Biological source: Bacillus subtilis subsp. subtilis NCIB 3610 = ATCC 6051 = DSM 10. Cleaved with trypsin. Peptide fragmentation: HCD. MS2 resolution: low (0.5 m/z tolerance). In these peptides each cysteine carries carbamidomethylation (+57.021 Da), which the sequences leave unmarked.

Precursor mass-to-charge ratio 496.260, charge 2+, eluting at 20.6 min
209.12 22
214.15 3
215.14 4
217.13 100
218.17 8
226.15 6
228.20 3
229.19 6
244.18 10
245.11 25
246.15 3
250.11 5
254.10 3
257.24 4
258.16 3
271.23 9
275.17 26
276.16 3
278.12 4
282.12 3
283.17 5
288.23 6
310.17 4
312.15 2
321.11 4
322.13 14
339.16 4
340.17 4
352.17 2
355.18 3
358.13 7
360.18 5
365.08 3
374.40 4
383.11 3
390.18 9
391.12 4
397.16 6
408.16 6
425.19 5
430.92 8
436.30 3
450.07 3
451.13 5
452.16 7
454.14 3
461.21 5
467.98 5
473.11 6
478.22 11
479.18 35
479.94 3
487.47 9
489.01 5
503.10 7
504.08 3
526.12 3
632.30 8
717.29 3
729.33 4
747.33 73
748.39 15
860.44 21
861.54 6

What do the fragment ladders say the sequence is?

A neutral mass of 990.505 Da follows from the precursor at m/z 496.260 with charge 2+.

y ions read from the C-terminal end; the starting point is water plus a proton (19.018):
y2 275.17: +256.15 = a gap consistent with K/Q + K/Q
y3 390.18: +115.01 = D
y5 632.30: +242.12 = a gap, perhaps E + L/I, or K/Q + N
y6 747.33: +115.03 = D
y7 860.44: +113.11 = L/I
Final y -> MH+: 131.07 = M

We read the b series from the N-terminus, starting from a proton (1.007):
b2 245.11: +244.10 = a gap, perhaps D + E, or F + P, or L/I + M, or M(+15.99) + P
b3 360.18: +115.07 = D
b 717.29: +357.11 = a gap (residues unknown)
Interval from the last b ion to the full peptide (MH+ less H2O): 256.21 = a gap consistent with K/Q + K/Q

Together the steps give MLD[242.12 Da]D[256.15 Da], with each open stretch written as its mass. Any L could be I.

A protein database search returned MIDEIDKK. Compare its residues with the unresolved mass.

EI accounts for the 242.12 gap (calc. 242.127).
KK accounts for the 256.15 gap (calc. 256.190).
Its calculated mass is 990.506 Da, and the precursor gives 990.505.

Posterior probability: 0.99
What each peak is:
- 217.13: a2
- 747.33: y6
- 275.17: y2
- 245.11: b2
- 860.44: y7
- 748.39: y6 M+1
- 487.47: p-H2O^2+
- 390.18: y3
- 632.30: y5
- 861.54: y7 M+1
- 360.18: b3
- 729.33: y6-H2O
- 717.29: b6